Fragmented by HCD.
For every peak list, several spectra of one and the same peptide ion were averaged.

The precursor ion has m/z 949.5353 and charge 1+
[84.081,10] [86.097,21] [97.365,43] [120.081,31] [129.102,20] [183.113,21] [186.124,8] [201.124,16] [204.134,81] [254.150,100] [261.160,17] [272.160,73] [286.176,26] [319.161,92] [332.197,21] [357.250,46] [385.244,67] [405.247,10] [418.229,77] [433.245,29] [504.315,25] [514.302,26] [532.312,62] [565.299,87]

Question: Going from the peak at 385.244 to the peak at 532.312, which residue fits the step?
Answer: The match is phenylalanine (F): gap 147.068, residue mass 147.068.

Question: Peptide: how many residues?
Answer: The peptide has 9 residues.

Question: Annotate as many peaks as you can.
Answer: y2 +GK = 204.13, y3 +D = 319.16, y4 +V = 418.23, y5 +F = 565.30, b2 +VT = 201.12, b3 +A = 272.16, b4 +L = 385.24, b5 +F = 532.31, y1-H2O = 129.10, y2-H2O = 186.12, b5-H2O = 514.30, a4 = 357.25, a5 = 504.32, int LF = 261.16, int TAL = 286.18, int ALF = 332.20, int TALF = 433.25, immonium K-NH3 = 84.08, immonium L/I = 86.10, immonium F = 120.08

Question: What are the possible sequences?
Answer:
- VTALFVDGK [0.99]

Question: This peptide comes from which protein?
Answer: Alanine--tRNA ligase (alaS, P00957), residues 470 to 478.